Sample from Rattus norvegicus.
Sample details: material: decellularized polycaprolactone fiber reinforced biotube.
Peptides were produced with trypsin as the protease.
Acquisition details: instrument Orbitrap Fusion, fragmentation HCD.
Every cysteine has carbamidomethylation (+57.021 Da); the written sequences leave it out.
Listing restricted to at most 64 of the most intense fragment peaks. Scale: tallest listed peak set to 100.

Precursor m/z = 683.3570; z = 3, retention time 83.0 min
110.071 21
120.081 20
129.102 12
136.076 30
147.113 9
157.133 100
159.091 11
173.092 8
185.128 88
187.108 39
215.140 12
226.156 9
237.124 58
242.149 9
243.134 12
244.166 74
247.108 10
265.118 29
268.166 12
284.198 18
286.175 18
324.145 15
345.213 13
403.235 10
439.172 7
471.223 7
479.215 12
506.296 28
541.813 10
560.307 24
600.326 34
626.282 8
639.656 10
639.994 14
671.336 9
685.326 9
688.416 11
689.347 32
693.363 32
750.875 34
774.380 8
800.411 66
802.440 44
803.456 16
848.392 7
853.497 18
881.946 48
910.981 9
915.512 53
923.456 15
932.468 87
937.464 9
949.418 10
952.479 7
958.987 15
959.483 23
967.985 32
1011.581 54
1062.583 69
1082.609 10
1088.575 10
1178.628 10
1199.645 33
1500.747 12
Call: LATYVDWHFLLESQTPK - 0.99
Chemical formula: C97H142N22O27
Calculated monoisotopic mass: 2047.0415 Da
Precursor mass error: +3.8 ppm
Backbone bonds with an ion: 14 of 16
Precursor neutral mass: 2047.049 Da
Peptide ends: one end was not made by the enzyme
Residues the ladder does not order: S13-Q14
Fragment ions: 147.113 [y1], 244.166 [y2], 345.213 [y3], 560.307 [y5], 689.347 [y6], 915.512 [y8], 1062.583 [y9], 1199.645 [y10], 600.326 [y10(2+)], 693.363 [y11(2+)], 1500.747 [y12], 750.875 [y12(2+)], 800.411 [y13(2+)], 881.946 [y14(2+)], 932.468 [y15(2+)], 967.985 [y16(2+)], 185.128 [b2], 286.175 [b3], 129.102 [y1-18], 226.156 [y2-18], 671.336 [y6-18], 923.456 [y15-18(2+)], 958.987 [y16-18(2+)], 268.166 [b3-18], 157.133 [a2], 173.092 [int. AT], 215.140 [int. LE-28], 237.124 [int. TY-28], 243.134 [int. LE], 247.108 [int. TY-18], 265.118 [int. TY], 324.145 [int. WH], 439.172 [int. DWH], 479.215 [int. TYVD], 110.071 [immonium H], 120.081 [immonium F], 136.076 [immonium Y], 159.091 [immonium W], 959.483 [y16-18(2+) 13C]